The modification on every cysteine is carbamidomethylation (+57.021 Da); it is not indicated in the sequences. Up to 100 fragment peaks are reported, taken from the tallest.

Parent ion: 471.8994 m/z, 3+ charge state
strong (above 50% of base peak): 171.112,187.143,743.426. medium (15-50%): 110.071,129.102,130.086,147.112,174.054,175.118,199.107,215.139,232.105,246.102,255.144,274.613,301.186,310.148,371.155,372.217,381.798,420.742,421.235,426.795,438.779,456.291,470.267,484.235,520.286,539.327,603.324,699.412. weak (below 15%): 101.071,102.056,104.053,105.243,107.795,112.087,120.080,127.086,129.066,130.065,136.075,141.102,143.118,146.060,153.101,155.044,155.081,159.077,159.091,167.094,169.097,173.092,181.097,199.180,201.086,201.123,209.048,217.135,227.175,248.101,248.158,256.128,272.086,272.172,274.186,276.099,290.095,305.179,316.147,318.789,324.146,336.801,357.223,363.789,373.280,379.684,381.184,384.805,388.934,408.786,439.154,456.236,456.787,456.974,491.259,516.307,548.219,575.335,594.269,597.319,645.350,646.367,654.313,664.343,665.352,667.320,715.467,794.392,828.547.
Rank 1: HESHGVLYWGTK [0.90]
Monoisotopic mass: 1412.6837 Da; Precursor mass error: -5.2 ppm; Matched intensity: 17%; Bond coverage: 8 of 11; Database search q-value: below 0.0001; Protein's organism: Nitrospira moscoviensis; Precursor neutral mass: 1412.676 Da; Order not shown by the fragments: H1-H4
Fragment assignments: 147.112 [y1+ +K] | 248.158 [y2+ +T] | 305.179 [y3+ +G] | 491.259 [y4+ +W] | 654.313 [y5+ +Y] | 246.102 [b4++] | 548.219 [b5+ +G] | 274.613 [b5++] | 324.146 [b6++ +V] | 129.102 [y1-H2O+] | 130.086 [y1-NH3+] | 102.056 [Imm-E] | 110.071 [Imm-H] | 136.075 [Imm-Y] | 159.091 [Imm-W]

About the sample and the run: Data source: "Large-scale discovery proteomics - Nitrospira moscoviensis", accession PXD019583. Species of origin: Nitrospira moscoviensis. Sample conditions: run type: fraction series; strain: M-1; genome: NZ_CP011801.1; material: cells; medium: NOB mineral salts medium with nitrite; setting: membrane bioreactor, steady state; extract: soluble protein fraction, high pH reversed-phase fractionated; fraction: high pH fraction 8. Enzyme: trypsin. Instrument | Q Exactive.